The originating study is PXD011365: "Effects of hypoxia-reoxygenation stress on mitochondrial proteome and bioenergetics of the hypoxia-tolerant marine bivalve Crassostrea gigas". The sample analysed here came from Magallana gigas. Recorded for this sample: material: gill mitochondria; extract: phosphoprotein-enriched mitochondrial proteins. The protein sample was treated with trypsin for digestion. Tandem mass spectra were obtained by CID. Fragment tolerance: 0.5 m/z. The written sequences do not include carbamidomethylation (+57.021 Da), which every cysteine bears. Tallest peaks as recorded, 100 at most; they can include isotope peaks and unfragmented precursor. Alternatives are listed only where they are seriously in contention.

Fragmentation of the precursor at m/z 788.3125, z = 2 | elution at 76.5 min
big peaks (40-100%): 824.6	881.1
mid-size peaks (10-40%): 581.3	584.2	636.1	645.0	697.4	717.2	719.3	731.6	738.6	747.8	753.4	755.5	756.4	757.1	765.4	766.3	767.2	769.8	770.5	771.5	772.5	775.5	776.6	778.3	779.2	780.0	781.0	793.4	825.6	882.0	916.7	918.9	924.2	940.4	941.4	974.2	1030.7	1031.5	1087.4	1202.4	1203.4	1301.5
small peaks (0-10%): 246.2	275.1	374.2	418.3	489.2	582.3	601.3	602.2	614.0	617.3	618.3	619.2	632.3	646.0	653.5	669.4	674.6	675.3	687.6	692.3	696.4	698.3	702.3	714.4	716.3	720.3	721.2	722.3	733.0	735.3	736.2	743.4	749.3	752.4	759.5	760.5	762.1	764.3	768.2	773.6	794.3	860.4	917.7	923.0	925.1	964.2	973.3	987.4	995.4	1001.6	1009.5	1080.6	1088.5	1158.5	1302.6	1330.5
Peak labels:
246.2  y2 +AR
418.3  y4 +GD
581.3  y5 +Y
793.4  y7 +PD
940.4  y8 +F
1087.4  y9 +M[Oxidation]
1202.4  y10 +D
1301.5  y11 +V
275.1  b2 +NC
374.2  b3 +V
489.2  b4 +D
636.1  b5 +M[Oxidation]
995.4  b8 +FPD
1158.5  b9 +Y
1330.5  b11 +GD
618.3  b5-H2O
766.3  b6-NH3
779.2  precursor-H2O^2
582.3  y5+i
794.3  y7+i
941.4  y8+i
1088.5  y9+i
1203.4  y10+i
1302.6  y11+i
Putative peptide: NCVDM[Oxidation]FPDYGDAR
Estimated confidence: 99%
Chemical formula: C65H94N18O24S2 | Precursor error: -1.6 ppm | Observed mass: 1574.610 Da | Residues whose order the peaks leave open: N1-C2, P7-D8, G10-D11, A12-R13